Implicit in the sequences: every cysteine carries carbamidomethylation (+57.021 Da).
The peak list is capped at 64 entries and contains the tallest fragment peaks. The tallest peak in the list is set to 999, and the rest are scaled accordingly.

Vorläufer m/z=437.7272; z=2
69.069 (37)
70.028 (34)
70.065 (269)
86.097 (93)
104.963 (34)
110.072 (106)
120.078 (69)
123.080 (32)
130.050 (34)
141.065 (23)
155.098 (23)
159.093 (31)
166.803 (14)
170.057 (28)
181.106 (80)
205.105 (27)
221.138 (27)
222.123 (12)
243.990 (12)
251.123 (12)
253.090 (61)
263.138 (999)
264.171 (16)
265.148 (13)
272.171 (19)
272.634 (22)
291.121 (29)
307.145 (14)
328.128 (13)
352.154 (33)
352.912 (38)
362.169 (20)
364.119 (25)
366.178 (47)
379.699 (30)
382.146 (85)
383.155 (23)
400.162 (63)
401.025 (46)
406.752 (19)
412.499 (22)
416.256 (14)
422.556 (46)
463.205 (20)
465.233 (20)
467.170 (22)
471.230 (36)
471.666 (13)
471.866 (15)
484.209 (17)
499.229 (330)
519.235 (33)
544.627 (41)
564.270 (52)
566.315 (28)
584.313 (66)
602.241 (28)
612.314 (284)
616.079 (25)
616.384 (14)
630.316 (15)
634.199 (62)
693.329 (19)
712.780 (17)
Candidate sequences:
1) HDFVIPF | fair, 65%
Observed mass: 873.440 Da
Fragment assignments: 263.14 y2; 253.09 b2; 400.16 b3; 499.23 b4; 612.31 b5; 382.15 b3-H2O; 362.17 internal DFV; 70.07 imm P; 86.10 imm L/I; 110.07 imm H; 120.08 imm F

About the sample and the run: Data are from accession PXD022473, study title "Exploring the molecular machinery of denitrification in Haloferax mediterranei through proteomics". Source species: Haloferax mediterranei ATCC 33500. Sample details: strain: R-4 (ATCC 33500); material: membrane fraction (detergent micelles); genotype: wild type; treatment: anaerobic with 50 mM nitrate (denitrifying); time: 6 days anaerobic incubation; medium: 20% salt water with 0.5% yeast extract; extract: Triton X-100 solubilised membrane proteins; method: reversed-phase peptide LC, positive ESI QTOF, Auto MS/MS. Digestion: trypsin. The technique used to fragment the peptides was CID.